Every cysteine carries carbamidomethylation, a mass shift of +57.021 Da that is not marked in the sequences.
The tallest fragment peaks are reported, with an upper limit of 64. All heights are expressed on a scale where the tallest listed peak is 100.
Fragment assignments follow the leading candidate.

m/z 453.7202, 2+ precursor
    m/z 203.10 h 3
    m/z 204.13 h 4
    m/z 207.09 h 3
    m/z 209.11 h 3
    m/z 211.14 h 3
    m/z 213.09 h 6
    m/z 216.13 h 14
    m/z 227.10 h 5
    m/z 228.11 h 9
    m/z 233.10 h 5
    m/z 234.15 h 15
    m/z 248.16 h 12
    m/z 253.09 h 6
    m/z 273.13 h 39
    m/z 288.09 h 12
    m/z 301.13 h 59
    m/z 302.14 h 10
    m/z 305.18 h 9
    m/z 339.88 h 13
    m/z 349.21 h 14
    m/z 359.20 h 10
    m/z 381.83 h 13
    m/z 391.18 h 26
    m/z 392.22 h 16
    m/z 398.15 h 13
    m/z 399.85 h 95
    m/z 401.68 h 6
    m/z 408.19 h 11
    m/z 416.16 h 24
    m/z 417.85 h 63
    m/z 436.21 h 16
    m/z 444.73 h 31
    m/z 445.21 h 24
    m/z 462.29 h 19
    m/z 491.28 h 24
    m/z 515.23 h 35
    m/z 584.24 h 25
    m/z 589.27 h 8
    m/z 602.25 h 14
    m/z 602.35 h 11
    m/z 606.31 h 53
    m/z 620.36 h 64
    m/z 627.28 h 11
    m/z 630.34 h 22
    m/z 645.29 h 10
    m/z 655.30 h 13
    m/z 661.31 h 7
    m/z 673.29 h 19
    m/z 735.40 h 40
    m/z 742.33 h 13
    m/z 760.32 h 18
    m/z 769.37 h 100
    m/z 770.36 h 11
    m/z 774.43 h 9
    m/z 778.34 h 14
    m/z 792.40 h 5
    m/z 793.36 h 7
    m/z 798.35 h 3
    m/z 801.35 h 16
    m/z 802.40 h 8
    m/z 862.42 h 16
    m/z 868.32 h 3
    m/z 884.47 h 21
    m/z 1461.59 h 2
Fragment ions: y2 at 234.15 | y3 at 305.18 | y4 at 392.22 | y5 at 491.28 | y6 at 606.31 | y7 at 769.37 | b2 at 301.13 | b3 at 416.16 | b4 at 515.23 | b5 at 602.25 | b6 at 673.29 | b7 at 760.32 | y2-H2O at 216.13 | b3-H2O at 398.15 | b5-H2O at 584.24 | b7-H2O at 742.33 | a2 at 273.13 | a6 at 645.29 | precursor-NH3++ at 445.21
Peptide: HYDVSASK
How sure: 99%
Other possibilities: none
Theoretical neutral mass: 905.4243 Da
Mass error: +1.7 ppm
Intensity explained: 43%
Bonds covered: 7 of 7
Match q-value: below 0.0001
Precursor neutral mass: 905.426 Da
Order taken from the database: none

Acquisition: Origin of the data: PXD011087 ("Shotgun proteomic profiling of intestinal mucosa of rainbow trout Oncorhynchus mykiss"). Organism(s): Oncorhynchus mykiss. Rainbow trout were bath-exposed to Yersinia ruckeri biotype 1 (CSF007-82) or biotype 2 (A7959-11), or mock-exposed to sterile broth, and the posterior intestinal mucosa was sampled to profile proteome changes. Pools of three fish form three biological replicates per group; these runs are the information-dependent acquisition runs at 3 days post exposure. Sample details: material: posterior intestinal mucosa; treatment: Yersinia ruckeri biotype 2 (A7959-11) bath exposure; time: 3 days post exposure; extract: FASP tryptic digest. Digestion: trypsin. The instrument in this experiment was TripleTOF 5600.